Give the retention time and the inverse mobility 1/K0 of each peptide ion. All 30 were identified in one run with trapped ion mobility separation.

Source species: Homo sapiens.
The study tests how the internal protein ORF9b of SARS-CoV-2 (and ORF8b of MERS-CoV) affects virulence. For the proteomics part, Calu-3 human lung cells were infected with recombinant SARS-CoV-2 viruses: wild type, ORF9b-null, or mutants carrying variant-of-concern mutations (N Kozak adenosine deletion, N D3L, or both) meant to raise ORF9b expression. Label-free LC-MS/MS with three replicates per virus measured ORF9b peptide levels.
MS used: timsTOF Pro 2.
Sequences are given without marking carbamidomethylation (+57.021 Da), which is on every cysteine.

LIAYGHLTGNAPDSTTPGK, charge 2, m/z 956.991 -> 1/K0 1.161, RT 26.7 min
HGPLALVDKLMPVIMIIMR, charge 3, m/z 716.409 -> 1/K0 0.961, RT 56.9 min
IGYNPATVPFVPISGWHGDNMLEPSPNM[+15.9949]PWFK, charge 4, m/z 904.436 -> 1/K0 1.097, RT 52.1 min
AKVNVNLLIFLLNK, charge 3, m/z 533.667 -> 1/K0 0.831, RT 49.9 min
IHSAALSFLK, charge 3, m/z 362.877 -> 1/K0 0.698, RT 29.5 min
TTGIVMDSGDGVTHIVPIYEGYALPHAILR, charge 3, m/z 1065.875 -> 1/K0 1.271, RT 46.6 min
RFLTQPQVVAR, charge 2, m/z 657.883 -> 1/K0 0.957, RT 23.0 min
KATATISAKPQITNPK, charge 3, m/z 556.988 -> 1/K0 0.878, RT 15.0 min
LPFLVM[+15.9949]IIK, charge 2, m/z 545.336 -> 1/K0 0.883, RT 48.2 min
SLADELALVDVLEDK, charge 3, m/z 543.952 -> 1/K0 0.855, RT 53.0 min
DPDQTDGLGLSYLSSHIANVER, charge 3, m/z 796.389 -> 1/K0 0.981, RT 44.8 min
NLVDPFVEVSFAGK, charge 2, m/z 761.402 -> 1/K0 1.047, RT 48.2 min
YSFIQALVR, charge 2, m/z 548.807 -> 1/K0 0.876, RT 43.4 min
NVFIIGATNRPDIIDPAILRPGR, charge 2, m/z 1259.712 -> 1/K0 1.406, RT 45.0 min
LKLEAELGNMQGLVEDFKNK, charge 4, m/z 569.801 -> 1/K0 0.879, RT 44.1 min
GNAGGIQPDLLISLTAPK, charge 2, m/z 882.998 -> 1/K0 1.120, RT 47.7 min
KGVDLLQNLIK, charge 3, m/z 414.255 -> 1/K0 0.753, RT 40.3 min
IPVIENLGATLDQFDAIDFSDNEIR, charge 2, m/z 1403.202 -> 1/K0 1.386, RT 55.6 min
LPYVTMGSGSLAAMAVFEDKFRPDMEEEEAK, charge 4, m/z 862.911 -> 1/K0 1.069, RT 49.9 min
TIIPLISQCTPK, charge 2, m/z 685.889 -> 1/K0 0.999, RT 39.6 min
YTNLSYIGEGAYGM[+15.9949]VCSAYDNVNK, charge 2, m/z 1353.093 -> 1/K0 1.330, RT 42.0 min
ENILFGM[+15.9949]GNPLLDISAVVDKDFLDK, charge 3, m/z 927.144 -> 1/K0 1.015, RT 57.7 min
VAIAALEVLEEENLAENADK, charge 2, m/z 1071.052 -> 1/K0 1.307, RT 49.2 min
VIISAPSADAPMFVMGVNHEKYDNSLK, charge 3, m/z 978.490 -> 1/K0 1.159, RT 41.6 min
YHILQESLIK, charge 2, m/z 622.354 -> 1/K0 0.949, RT 30.8 min
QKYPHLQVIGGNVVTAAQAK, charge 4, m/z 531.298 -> 1/K0 0.878, RT 30.2 min
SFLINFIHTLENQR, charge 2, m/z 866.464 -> 1/K0 1.148, RT 50.0 min
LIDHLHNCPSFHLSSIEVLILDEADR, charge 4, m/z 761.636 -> 1/K0 1.007, RT 47.2 min
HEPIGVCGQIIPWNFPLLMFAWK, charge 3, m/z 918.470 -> 1/K0 1.011, RT 58.4 min
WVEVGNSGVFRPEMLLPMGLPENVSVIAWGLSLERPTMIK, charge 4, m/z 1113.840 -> 1/K0 1.230, RT 57.3 min